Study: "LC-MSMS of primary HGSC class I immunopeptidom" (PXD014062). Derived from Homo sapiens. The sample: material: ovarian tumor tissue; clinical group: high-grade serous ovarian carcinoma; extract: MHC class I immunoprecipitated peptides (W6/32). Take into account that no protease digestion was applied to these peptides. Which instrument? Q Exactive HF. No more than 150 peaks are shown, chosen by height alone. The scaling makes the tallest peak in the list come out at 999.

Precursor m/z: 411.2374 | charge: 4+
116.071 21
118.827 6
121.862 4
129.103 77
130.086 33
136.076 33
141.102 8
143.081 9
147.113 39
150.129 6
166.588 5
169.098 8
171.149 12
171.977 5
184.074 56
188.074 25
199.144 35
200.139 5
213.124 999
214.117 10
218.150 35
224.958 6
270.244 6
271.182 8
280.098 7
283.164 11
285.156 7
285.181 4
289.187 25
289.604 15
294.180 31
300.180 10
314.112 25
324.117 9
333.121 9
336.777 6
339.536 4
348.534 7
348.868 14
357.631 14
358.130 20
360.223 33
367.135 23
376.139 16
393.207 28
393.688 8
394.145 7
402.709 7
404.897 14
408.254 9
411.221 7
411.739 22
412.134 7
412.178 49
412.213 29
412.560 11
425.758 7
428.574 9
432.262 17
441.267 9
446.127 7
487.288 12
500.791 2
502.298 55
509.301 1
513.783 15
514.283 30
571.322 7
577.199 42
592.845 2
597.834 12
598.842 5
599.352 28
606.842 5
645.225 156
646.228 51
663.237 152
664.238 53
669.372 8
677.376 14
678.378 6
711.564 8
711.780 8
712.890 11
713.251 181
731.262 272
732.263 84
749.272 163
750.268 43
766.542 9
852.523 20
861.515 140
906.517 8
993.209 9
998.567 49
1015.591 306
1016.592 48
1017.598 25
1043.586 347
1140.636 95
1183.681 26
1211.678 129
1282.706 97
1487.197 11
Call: RLRRPGGSYPAAAAAK (0.99)
Chemical formula: C71H120N26O19
Mass error: -1.1 ppm
Explained intensity: 33%
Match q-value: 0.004
Protein match: Latent-transforming growth factor beta-binding protein 2 (LTBP2, Q14767)
Location: 52-67
Measured neutral mass: 1640.920 Da
Peaks accounted for:
  129.103 y1-H2O
  130.086 y1-NH3
  136.076 immonium Y
  147.113 y1
  200.139 y2-H2O
  214.117 internal AAA
  218.150 y2
  285.156 internal AAAA
  289.187 y3
  294.180 b8^3+
  300.180 y7^2+
  348.534 b9^3+
  360.223 y4
  502.298 y6
  513.783 b9-NH3^2+
  597.834 b11-NH3^2+
  599.352 y7
  677.376 b13^2+
  712.890 b14^2+
  1015.591 a9
  1016.592 a9 iso1
  1017.598 a9 iso2
  1043.586 b9
  1140.636 b10
  1183.681 a11
  1211.678 b11
  1282.706 b12